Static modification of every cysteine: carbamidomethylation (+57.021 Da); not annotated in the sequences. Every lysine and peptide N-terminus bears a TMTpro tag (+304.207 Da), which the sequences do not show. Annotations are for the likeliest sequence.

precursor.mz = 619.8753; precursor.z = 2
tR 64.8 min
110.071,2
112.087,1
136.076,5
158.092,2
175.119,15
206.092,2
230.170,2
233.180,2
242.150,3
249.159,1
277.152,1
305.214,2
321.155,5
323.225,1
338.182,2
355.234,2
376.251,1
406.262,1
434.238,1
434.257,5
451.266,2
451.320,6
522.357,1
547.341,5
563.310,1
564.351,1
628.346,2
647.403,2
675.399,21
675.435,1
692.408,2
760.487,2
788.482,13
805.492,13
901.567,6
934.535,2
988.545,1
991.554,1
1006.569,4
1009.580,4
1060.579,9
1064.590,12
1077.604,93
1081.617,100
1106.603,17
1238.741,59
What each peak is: 175.119 [y1], 338.182 [y2], 451.266 [y3], 564.351 [y4], 692.408 [y5], 805.492 [y6], 434.257 [b1], 547.341 [b2], 675.399 [b3], 788.482 [b4], 901.567 [b5], 158.092 [y1-NH3], 321.155 [y2-NH3], 434.238 [y3-NH3], 406.262 [a1], 647.403 [a3], 760.487 [a4], 1238.741 [precursor], 355.234 [int. LQI], 112.087 [immonium R-NH3], 136.076 [immonium Y], 305.214 [tag ion]
Rank 1: ELQILYR (near certain, 99%)
Formula: C51[13C]7H96N12[15N]2O15 | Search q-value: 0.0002 | Protein match: Kv channel-interacting protein 4 (Kcnip4, Q99MG9) | Location: 86-92 | Protein's organism: Rattus norvegicus | Measured neutral mass: 1237.736 Da | Order taken from the database: none

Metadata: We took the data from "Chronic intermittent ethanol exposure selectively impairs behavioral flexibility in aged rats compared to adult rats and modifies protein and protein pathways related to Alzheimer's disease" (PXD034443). The sample was prepared from Rattus norvegicus. Conditions of this sample: material: hippocampus; time: aged (70 weeks old at start); tmt mix: ethanol gavage and water gavage rats; fraction: 17. The peptides come from proteins digested with trypsin. Spectrometer: Q Exactive HF.